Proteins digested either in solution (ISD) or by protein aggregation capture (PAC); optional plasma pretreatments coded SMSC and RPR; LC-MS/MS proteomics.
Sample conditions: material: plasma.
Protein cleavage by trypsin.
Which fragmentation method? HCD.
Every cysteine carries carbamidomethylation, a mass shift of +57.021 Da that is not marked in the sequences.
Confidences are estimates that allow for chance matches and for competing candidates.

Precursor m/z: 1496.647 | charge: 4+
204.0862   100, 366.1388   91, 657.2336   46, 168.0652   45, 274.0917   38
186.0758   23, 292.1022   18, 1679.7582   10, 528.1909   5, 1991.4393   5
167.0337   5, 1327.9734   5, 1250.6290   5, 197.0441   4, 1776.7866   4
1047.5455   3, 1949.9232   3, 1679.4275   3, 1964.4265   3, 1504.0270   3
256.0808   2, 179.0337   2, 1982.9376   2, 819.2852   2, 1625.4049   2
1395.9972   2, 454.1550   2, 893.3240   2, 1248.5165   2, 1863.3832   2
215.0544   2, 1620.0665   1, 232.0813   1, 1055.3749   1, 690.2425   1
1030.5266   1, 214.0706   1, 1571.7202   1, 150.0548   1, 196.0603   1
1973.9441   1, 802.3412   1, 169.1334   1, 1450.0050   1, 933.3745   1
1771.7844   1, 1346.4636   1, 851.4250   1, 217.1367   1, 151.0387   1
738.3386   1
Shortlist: unknown